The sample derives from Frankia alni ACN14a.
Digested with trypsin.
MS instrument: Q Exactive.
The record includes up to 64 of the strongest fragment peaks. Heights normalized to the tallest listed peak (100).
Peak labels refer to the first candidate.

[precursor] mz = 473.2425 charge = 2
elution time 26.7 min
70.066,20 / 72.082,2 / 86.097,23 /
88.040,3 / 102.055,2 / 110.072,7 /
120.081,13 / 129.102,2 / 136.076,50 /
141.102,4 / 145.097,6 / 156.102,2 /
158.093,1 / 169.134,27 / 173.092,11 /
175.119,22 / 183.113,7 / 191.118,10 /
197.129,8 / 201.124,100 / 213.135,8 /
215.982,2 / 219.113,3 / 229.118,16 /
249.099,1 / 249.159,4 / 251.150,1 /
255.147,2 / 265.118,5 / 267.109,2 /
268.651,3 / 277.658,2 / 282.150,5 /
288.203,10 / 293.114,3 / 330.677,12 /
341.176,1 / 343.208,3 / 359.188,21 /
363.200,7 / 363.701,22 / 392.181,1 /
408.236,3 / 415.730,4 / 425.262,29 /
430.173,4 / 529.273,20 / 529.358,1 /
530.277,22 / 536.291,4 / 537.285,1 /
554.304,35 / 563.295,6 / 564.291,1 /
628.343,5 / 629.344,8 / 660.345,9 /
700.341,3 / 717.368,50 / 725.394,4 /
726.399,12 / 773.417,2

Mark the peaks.
mz,ion
175.119,y1 +R
288.203,y2 +I
425.262,y3 +H
554.304,y4 +E
277.658,y4++
717.368,y5 +Y
359.188,y5++
415.730,y6++ +L
229.118,b2 +DL
392.181,b3 +Y
158.093,y1-NH3
408.236,y3-NH3
536.291,y4-H2O
268.651,y4-H2O++
700.341,y5-NH3
88.040,a1
201.124,a2
249.099,int. EH-H2O
251.150,int. HI
265.118,int. YE-CO
267.109,int. EH
293.114,int. YE
430.173,int. YEH
86.097,immonium L/I
102.055,immonium E
110.072,immonium H
136.076,immonium Y

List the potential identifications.
DLYEHIR
P(correct): 0.99
Also possible: none
Probably mixed in: FAPVGEAPR [z=2] - b2 219.113, y3 343.208, y5 529.273, y6 628.343, y7 725.394